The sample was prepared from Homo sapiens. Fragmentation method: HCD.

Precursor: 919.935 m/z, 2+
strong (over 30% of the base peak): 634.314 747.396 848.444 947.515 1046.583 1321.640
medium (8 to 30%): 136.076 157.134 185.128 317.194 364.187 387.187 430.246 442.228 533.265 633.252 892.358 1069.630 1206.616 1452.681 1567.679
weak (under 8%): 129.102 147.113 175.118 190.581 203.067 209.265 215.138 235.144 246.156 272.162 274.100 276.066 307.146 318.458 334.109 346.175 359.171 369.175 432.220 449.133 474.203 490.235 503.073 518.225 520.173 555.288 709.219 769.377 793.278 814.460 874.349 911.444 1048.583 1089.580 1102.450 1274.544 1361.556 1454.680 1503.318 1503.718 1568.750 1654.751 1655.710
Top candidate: LASDMDC(cam)VVTLTTDAAR 0.99
Mods: carbamidomethylation on C7
Elemental formula: C74H127N21O29S2
Calculated monoisotopic mass: 1837.8550 Da
Backbone bonds with an ion: 15 of 16
From protein: Structural maintenance of chromosomes flexible hinge domain-containing protein 1 (SMCHD1, A6NHR9)
Taxon: Homo sapiens
Measured neutral mass: 1837.855 Da
Assignments: y1 (175.12); y2 (246.16); y3 (317.19); y4 (432.22); y5 (533.27); y6 (634.31); y7 (747.40); y8 (848.44); y9 (947.52); y10 (1046.58); y11 (1206.62); y12 (1321.64); y13 (1452.68); y15 (1654.75); b2 (185.13); b3 (272.16); b4 (387.19); b5 (518.23); b6 (633.25); b7 (793.28); b8 (892.36); b4-H2O (369.18); b8-H2O (874.35); a2 (157.13); a5 (490.24); SD internal (203.07); TL internal (215.14); ASD internal (274.10); DC(cam) internal (276.07); SDM internal (334.11); C(cam)VV internal (359.17); SDMD internal (449.13); DC(cam)VV internal (474.20)